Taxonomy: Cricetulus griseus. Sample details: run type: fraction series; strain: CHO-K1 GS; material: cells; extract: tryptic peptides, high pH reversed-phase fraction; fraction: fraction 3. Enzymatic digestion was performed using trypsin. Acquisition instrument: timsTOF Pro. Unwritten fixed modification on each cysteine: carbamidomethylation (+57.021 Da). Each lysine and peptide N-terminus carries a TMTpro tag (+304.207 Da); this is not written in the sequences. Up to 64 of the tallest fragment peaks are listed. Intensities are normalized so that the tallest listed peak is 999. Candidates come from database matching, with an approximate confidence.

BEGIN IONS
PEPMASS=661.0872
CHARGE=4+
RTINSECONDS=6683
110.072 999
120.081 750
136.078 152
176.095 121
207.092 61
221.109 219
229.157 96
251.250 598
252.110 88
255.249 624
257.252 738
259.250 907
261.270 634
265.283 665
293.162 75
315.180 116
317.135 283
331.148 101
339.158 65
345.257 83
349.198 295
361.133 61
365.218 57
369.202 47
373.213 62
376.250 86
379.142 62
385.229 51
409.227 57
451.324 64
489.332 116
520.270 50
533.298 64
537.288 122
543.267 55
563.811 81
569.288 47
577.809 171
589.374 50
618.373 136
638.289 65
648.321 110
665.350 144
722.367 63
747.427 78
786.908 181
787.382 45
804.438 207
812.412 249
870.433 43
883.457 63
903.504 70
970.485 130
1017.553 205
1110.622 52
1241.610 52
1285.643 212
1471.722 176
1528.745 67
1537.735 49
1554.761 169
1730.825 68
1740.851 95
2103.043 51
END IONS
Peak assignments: y3 +HPR at 409.23, y4 +Q at 537.29, y5 +Q at 665.35, y6 +F at 812.41, y7 +A at 883.46, y8 +S at 970.49, b1 +A at 376.25, b2 +I at 489.33, b3 +E at 618.37, b4 +E at 747.43, b5 +G at 804.44, b6 +V at 903.50, b7 +N at 1017.55, b8(2+) +H at 577.81, b9 +M at 1285.64, b10 +W at 1471.72, b11(2+) +T at 786.91, y4-NH3 at 520.27, y5-NH3 at 648.32, b8-NH3(2+) at 569.29, b11-H2O at 1554.76, b13-H2O at 1740.85, Imm-H at 110.07, Imm-F at 120.08
Proposed peptides:
1. AIEEGVNHMWTVSAFQQHPR (high)
Modifications: only the fixed ones
Error: +0.2 ppm
Intensity explained: 39%
Stretches of unproven order: H18-R20